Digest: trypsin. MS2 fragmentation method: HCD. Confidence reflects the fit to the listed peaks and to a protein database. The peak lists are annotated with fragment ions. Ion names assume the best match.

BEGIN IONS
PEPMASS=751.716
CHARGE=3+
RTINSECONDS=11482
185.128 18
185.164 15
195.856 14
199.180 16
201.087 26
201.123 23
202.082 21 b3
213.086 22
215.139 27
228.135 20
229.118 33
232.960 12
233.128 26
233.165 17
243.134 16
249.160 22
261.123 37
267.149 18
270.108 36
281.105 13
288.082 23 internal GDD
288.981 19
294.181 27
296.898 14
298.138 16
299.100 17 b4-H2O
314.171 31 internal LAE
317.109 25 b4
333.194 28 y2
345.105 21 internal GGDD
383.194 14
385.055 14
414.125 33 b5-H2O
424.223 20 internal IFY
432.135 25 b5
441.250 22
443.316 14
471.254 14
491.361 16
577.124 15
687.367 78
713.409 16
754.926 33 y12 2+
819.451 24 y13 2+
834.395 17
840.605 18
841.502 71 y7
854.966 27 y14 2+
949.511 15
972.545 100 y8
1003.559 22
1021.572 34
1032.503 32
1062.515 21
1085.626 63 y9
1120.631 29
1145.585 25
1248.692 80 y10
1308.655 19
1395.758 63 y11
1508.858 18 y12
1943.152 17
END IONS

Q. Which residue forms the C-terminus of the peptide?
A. The residue is lysine (K).

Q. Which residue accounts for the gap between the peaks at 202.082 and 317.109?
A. With a residue mass of 115.027, aspartate (D) matches the gap of 115.027.

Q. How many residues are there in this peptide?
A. 20 residues long.

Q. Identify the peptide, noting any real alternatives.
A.
  SGGDDLAEIFYLMGVRPVWK (confidence 99%)